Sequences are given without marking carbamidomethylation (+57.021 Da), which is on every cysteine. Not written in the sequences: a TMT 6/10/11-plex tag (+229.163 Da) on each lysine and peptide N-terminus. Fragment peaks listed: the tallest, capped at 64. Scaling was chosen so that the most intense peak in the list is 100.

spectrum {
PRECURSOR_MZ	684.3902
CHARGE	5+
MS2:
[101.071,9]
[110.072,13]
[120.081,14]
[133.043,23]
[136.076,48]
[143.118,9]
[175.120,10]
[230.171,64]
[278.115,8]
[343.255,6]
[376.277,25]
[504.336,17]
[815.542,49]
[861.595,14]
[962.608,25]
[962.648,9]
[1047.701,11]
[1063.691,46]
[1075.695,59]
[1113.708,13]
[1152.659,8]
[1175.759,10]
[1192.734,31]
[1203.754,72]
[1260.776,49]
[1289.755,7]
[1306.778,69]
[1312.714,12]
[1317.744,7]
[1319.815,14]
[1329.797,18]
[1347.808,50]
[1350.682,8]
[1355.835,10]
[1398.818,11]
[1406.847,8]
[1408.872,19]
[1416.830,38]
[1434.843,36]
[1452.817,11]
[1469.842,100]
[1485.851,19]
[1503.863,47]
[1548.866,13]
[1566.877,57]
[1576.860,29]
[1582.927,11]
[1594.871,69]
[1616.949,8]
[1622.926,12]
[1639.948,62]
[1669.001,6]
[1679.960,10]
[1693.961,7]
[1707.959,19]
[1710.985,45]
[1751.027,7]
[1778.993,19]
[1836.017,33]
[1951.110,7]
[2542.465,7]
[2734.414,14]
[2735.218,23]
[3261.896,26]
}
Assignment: IKDFLQGSSCIAGIYNETTKQK, secure, 99%
Modifications: only the fixed ones
Elemental formula: C141[13C]16H257N33[15N]4O44S
Precursor error: -0.1 ppm
Matched intensity: 82%
Protein: Desmoplakin (DSP, P15924)
Position in protein: 2250-2271
Taxon: Homo sapiens
Measured neutral mass: 3416.915 Da
Order taken from the database: K2-D3
Peak identities:
ion	m/z
y1+	376.277
y2+	504.336
y3+	861.595
y4+	962.648
y5+	1063.691
y6+	1192.734
y7+	1306.778
y8+	1469.842
y9+	1582.927
y10+	1639.948
y11+	1710.985
b1+	343.255
b3+	815.542
b4+	962.608
b5+	1075.695
b6+	1203.754
b7+	1260.776
b8+	1347.808
b9+	1434.843
b10+	1594.871
b11+	1707.959
b12+	1778.993
b13+	1836.017
y7-NH3+	1289.755
y8-NH3+	1452.817
y10-NH3+	1622.926
y11-NH3+	1693.961
b8-H2O+	1329.797
b9-H2O+	1416.830
b10-H2O+	1576.860
a5+	1047.701
a6+	1175.759
a8+	1319.815
a9+	1406.847
a10+	1566.877
a11+	1679.960
internal YN	278.115
imm. Q	101.071
imm. F	120.081
imm. C(cam)	133.043
imm. Y	136.076
intact tag	230.171

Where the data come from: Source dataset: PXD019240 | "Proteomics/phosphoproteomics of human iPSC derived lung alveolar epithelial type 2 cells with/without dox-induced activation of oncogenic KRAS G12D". Species sampled: Homo sapiens. Sample details: strain: iPSC line with NKX2-1 GFP and SFTPC tdTomato reporters; material: iPSC-derived alveolar epithelial type 2 cells; genotype: doxycycline-inducible KRAS G12D in AAVS1; extract: whole proteome; tmt mix: doxycycline vs vehicle. The proteins underwent trypsin digestion. The measurements were made on Q Exactive HF-X. The software merged each recognised isotope cluster into one peak at charge 1.